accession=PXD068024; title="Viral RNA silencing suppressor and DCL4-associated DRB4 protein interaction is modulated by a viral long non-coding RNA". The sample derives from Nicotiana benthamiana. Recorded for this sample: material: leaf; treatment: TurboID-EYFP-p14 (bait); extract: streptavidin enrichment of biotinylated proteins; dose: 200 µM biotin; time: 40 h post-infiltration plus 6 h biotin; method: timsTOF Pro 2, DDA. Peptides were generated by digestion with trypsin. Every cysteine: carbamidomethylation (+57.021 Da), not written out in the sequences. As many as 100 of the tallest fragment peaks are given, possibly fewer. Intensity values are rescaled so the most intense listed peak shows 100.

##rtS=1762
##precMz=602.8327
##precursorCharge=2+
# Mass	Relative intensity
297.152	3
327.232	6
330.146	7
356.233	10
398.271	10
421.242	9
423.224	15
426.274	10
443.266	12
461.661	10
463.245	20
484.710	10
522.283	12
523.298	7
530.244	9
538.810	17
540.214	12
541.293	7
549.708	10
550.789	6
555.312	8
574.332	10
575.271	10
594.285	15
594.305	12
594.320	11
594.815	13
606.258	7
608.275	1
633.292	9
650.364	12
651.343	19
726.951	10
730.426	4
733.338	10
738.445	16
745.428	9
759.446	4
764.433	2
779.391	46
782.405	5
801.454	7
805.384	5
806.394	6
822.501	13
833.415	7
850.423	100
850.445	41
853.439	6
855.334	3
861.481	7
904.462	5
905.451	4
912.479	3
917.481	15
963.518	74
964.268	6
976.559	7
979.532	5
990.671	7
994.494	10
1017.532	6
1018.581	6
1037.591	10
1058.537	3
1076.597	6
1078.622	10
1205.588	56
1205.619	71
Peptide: GALIAEQVFEK
Match confidence: 0.99
Runners-up: none close
Modified residues: none
Theoretical neutral mass: 1203.6499 Da
Cleavages seen: 9 of 10
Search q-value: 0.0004
Precursor neutral mass: 1203.651 Da
Ion assignments: 423.224 -> y3, 426.274 -> b5, 522.283 -> y4, 538.810 -> y9++, 555.312 -> b6, 574.332 -> y10++, 594.320 -> p-NH3++, 764.433 -> b8-H2O, 779.391 -> y6, 833.415 -> y7-NH3, 850.423 -> y7, 912.479 -> b9-NH3, 963.518 -> y8, 1058.537 -> b10, 1076.597 -> y9